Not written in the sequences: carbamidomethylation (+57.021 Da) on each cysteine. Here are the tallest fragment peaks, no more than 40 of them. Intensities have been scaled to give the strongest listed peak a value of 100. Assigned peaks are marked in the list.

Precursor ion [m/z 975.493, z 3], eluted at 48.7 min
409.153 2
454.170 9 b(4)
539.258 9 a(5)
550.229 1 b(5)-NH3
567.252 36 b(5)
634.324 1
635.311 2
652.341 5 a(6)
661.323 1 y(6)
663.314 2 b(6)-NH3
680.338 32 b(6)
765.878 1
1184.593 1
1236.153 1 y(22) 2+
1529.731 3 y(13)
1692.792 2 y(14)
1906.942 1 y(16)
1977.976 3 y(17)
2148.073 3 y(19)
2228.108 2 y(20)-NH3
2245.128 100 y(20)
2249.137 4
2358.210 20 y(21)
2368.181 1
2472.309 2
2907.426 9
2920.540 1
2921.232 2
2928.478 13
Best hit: [-17.0265]-QNNNLIPGIATLYPHKYDIDANNQSK
P(correct): 90%
Backbone bonds with an ion: 9 of 25
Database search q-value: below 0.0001
Organism: Chryseobacterium nematophagum
Precursor neutral mass: 2923.457 Da
Stretches of unproven order: Q1-N4, G8-I9, T11-L12, P14-D20, A21-K26

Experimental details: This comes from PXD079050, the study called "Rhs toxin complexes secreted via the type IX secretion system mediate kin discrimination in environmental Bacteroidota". This sample is of Chryseobacterium nematophagum origin. Proteins were cut into peptides with trypsin. Measurements were performed with timsTOF HT as the instrument.